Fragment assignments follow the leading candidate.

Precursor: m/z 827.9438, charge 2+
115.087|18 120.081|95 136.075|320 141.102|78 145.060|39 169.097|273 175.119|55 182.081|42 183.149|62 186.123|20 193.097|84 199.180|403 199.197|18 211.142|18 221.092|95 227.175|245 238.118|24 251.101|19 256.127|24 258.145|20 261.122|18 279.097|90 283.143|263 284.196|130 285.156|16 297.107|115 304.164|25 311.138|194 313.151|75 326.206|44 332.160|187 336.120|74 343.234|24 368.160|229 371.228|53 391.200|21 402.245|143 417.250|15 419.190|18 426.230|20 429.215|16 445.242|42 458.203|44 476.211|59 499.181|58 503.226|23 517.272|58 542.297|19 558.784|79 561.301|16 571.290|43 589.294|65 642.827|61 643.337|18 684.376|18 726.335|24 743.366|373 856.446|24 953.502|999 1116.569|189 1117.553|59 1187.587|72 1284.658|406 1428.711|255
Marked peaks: immonium Y 136.075; int PA-CO 141.102; int GS 145.060; int PA 169.097; y1 175.119; int PI-CO 183.149; a2 199.180; int PI 211.142; b2 227.175; int SPA-H2O 238.118; int SPA 256.127; int IGS 258.145; int YP 261.122; b3 284.196; int GSPA 313.151; int PAY 332.160; a4 343.234; b4 371.228; y3 402.245; int SPAY 419.190; int PAYP 429.215; int AYPI 445.242; y4 517.272; int PAYPI 542.297; y9 2+ 558.784; y11 2+ 642.827; b7-H2O 684.376; y6-NH3 726.335; y6 743.366; y7 856.446; y8 953.502; y9 1116.569; y10 1187.587; y11 1284.658; y13 1428.711
Best hit: IIGSPAYPIPEDQVR 0.99
Calculated monoisotopic mass: 1653.8726 Da
Share of listed intensity explained: 72%
Bond coverage: 11 of 14
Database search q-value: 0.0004
Measured neutral mass: 1653.873 Da
Order not shown by the fragments: P10-E11, Q13-V14

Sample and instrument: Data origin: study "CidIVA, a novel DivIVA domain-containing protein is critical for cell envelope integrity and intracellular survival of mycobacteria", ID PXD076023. Recorded for this sample: organism: Mycobacterium smegmatis; material: cell lysate immunoprecipitate; treatment: anti-FLAG pull-down; time: 12 h growth. Cleaved with trypsin. The fragmentation method was HCD, and the measurements were made on orbitrap.